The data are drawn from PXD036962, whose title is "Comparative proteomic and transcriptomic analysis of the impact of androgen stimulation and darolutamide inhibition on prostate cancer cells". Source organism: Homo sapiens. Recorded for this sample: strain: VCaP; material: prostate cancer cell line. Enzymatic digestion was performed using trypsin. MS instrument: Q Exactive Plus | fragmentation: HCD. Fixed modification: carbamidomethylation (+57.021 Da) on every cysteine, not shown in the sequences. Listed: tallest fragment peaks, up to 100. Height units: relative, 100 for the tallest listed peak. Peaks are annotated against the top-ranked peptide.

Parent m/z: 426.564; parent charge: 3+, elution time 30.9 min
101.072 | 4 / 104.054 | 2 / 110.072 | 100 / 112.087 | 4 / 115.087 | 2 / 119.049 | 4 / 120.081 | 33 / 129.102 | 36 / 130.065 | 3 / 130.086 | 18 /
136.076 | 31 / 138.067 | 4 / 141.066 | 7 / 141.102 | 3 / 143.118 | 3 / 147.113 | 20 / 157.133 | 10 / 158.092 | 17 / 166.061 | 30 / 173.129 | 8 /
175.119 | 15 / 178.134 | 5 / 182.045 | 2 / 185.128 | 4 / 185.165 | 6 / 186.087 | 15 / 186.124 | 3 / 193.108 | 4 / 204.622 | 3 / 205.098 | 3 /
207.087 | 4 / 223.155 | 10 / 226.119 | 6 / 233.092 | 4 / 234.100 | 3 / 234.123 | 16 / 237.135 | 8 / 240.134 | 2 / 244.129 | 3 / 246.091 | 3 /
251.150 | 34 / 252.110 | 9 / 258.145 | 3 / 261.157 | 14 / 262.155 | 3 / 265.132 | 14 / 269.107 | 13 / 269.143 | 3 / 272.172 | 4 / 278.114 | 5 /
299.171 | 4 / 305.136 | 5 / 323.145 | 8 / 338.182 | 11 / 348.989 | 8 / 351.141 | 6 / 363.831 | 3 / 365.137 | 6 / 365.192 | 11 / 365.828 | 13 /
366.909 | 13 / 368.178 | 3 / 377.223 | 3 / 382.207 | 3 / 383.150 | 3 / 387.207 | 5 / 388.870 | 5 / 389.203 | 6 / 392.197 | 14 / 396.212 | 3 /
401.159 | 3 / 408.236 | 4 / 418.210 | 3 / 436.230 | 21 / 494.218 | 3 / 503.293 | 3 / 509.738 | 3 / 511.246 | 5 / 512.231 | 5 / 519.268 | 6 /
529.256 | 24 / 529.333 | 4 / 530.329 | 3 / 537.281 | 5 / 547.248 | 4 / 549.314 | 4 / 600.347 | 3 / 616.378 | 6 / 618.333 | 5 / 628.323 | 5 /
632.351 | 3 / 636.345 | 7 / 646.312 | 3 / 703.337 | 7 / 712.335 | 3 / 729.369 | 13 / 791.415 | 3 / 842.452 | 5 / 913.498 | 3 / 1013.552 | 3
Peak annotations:
y1 +K: 147.113
y2 +N: 261.157
y3 +M: 392.197
y4 +H: 529.256
y4²⁺: 265.132
y5 +V: 628.323
y6 +T: 729.369
y7 +I: 842.452
y8 +A: 913.498
y10³⁺ +HN: 388.870
b2 +IH: 251.150
b3 +N: 365.192
b4 +A: 436.230
b5 +I: 549.314
y1-H2O: 129.102
y1-NH3: 130.086
y2-NH3: 244.129
y4-H2O: 511.246
y4-NH3: 512.231
y6-NH3: 712.335
b6-H2O: 632.351
a2: 223.155
a4: 408.236
int(NAI): 299.171
int(HNA): 323.145
int(TVH): 338.182
int(VHM): 368.178
int(HMN): 383.150
immonium M: 104.054
immonium H: 110.072
y10³⁺+i: 389.203
Peptide: IHNAITVHMNK (confidence 0.99)
Mods: none
Chemical formula: C55H92N18O15S
Calculated monoisotopic mass: 1276.6710 Da
Intensity explained: 48%
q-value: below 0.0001
Protein match: Protein PALS1 (PALS1, Q8N3R9)
Species: Homo sapiens
Precursor neutral mass: 1276.670 Da